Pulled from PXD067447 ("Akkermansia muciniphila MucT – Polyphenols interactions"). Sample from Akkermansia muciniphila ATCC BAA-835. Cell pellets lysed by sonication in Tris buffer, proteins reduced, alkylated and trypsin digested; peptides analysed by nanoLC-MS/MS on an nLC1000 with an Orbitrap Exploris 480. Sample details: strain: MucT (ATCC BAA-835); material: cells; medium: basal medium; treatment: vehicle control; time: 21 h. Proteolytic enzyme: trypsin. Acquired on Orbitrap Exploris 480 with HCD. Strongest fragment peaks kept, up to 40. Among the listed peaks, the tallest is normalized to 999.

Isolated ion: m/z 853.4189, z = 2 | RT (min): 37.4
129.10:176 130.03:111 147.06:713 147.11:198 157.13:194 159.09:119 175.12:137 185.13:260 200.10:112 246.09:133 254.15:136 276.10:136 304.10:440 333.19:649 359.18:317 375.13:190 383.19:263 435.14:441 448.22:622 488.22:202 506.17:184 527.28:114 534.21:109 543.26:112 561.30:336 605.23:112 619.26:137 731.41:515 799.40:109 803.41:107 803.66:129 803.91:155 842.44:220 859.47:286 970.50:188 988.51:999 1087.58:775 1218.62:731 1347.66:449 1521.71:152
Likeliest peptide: IAC[Propionamide]EMVEQGLIDWK - good, 90%
Modified residues: propionamide on C3
Elemental formula: C75H120N18O23S2
Intensity explained: 80%
Cleavages seen: 11 of 13
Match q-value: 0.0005
From protein: Pyruvate, phosphate dikinase (Amuc_1974, B2UNS1)
Location: 373-386
Species: Akkermansia muciniphila
Measured neutral mass: 1704.823 Da
Explained peaks: 129.10 [y1-H2O], 147.11 [y1], 157.13 [a2], 159.09 [Imm-W], 185.13 [b2], 246.09 [internal-AC[Propionamide]], 276.10 [internal-C[Propionamide]E-CO], 304.10 [internal-C[Propionamide]E], 333.19 [y2], 359.18 [b3], 375.13 [internal-AC[Propionamide]E], 435.14 [internal-C[Propionamide]EM], 448.22 [y3], 488.22 [b4], 506.17 [internal-AC[Propionamide]EM], 534.21 [internal-C[Propionamide]EMV], 561.30 [y4], 619.26 [b5], 731.41 [y6], 842.44 [y7-NH3], 859.47 [y7], 970.50 [y8-H2O], 988.51 [y8], 1087.58 [y9], 1218.62 [y10], 1347.66 [y11], 1521.71 [y12]